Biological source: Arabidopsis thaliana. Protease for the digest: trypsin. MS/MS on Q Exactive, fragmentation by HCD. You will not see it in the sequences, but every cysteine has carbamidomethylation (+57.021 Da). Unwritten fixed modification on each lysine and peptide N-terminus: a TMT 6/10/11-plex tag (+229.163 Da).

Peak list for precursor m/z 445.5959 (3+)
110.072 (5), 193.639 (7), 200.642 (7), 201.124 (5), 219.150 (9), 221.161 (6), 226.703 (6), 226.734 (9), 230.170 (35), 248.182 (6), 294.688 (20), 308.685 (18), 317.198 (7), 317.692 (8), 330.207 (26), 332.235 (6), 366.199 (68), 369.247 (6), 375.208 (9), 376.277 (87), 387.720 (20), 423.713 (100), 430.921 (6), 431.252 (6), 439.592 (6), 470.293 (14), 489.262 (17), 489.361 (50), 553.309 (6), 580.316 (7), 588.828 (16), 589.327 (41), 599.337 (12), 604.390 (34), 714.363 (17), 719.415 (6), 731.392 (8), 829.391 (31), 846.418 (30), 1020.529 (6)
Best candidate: RTEDDIK
Confidence in the match: 0.90
Modified residues: only the fixed ones; Calculated mass: 1333.7607 Da; Precursor mass error: +3.8 ppm; Intensity explained: 67%; Bonds covered: 5 of 6; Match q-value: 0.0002; Measured neutral mass: 1333.766 Da; Order not fixed by the main ion series: T2-E3
Ion assignments: 193.639 b1++, 230.170 intact tag, 308.685 b3++, 366.199 b4++, 376.277 y1+, 423.713 b5++, 439.592 parent-H2O+++, 470.293 b2-NH3+, 489.361 y2+, 599.337 b3-NH3+, 604.390 y3+, 714.363 b4-NH3+, 719.415 y4+, 731.392 b4+, 829.391 b5-NH3+, 846.418 b5+